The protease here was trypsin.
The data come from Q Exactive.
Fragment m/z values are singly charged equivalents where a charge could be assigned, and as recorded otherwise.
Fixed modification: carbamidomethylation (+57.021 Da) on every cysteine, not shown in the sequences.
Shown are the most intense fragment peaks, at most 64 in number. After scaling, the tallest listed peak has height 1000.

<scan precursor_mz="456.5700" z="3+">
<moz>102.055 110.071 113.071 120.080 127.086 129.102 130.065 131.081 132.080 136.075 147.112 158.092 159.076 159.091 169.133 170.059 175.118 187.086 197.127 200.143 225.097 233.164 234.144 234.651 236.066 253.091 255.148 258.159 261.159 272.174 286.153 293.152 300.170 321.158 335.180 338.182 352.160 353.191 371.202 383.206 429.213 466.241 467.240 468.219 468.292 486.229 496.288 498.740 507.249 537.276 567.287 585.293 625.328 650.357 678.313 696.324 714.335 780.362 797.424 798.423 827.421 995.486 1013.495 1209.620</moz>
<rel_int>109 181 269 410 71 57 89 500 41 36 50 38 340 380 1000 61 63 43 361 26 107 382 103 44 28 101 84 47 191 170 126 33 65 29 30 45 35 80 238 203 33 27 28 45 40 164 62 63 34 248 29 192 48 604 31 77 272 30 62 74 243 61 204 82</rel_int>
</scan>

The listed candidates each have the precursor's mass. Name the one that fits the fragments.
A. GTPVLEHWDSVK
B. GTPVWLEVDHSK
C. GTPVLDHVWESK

The answer is GTPVWLEVDHSK, option B.

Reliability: confident
Annotation: 102.055 -> immonium E | 110.071 -> immonium H | 129.102 -> y1-H2O | 131.081 -> a2 | 147.112 -> y1 | 159.076 -> b2 | 159.091 -> immonium W | 234.144 -> y2 | 293.152 -> y5 2+ | 352.160 -> VDH internal | 353.191 -> y3-H2O | 371.202 -> y3 | 383.206 -> PVW internal | 429.213 -> WLE internal | 468.219 -> y4-H2O | 486.229 -> y4 | 496.288 -> PVWL internal | 498.740 -> y8-NH3 2+ | 507.249 -> y8 2+ | 567.287 -> y5-H2O | 585.293 -> y5 | 625.328 -> PVWLE internal | 696.324 -> y6-H2O | 714.335 -> y6 | 827.421 -> y7 | 995.486 -> y8-H2O | 1013.495 -> y8 | 1209.620 -> y10